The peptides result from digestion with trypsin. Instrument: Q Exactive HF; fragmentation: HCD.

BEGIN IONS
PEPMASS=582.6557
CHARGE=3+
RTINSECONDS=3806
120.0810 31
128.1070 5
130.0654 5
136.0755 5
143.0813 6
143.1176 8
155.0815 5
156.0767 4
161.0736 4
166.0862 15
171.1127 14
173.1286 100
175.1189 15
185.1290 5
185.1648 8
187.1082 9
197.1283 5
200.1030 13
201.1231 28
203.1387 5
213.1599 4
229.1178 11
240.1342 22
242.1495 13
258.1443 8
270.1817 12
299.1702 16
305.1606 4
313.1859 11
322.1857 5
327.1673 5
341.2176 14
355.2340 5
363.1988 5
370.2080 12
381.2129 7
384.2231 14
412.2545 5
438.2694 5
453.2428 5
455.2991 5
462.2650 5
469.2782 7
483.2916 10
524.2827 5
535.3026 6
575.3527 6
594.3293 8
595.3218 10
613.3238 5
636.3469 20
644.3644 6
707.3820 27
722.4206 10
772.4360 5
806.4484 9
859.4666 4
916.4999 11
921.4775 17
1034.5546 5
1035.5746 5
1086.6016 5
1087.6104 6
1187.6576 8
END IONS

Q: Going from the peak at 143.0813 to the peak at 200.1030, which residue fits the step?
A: The separation is 57.0217, consistent with glycine (G) at residue mass 57.0215.

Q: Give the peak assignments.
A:
120.0810: imm F
143.0813: b2
175.1189: y1
200.1030: b3
242.1495: internal GLA
305.1606: y2-17
322.1857: y2
341.2176: internal GLAV
524.2827: b7-18
535.3026: y4
594.3293: y11-17^2
595.3218: b8-18
613.3238: b8
636.3469: y5
707.3820: y6
806.4484: y7
921.4775: y8
1034.5546: y9
1187.6576: y11-17

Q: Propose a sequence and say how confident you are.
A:
  AAGATGLAVIDVATNVFR, 99%

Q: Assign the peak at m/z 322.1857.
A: m/z 322.1857 represents y2, namely the last 2 residues (FR), charge 1+.

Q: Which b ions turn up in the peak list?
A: b2, b3 and b8.

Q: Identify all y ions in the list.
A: y1, y2, y4, y5, y6, y7, y8 and y9.